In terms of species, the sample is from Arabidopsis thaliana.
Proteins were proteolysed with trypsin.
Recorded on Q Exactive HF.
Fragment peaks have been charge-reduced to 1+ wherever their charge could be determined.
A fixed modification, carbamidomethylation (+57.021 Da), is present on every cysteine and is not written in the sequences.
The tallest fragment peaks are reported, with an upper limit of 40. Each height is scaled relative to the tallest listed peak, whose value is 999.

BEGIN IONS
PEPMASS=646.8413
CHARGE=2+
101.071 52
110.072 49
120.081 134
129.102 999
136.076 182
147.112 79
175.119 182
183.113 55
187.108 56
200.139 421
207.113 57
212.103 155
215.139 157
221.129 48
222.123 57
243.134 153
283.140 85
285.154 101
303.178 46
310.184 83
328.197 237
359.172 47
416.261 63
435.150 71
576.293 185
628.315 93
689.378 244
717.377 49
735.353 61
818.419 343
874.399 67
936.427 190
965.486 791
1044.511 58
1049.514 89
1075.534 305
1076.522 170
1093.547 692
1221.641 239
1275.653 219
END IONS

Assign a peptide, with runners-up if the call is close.
1. AKQFELCLQR	0.99

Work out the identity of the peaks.
y1 at 175.119; y2 at 303.178; y3 at 416.261; y4 at 576.293; y5 at 689.378; y6 at 818.419; y7 at 965.486; y8 at 1093.547; y9 at 1221.641; b2 at 200.139; b3 at 328.197; y8-18 at 1075.534; y8-17 at 1076.522; b2-17 at 183.113; b3-18 at 310.184; int EL-28 at 215.139; int EL at 243.134; immonium Q at 101.071; immonium F at 120.081

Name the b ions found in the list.
b2 and b3.

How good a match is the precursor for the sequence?
That is an error of -2.0 ppm, since the calculated m/z is 646.8426.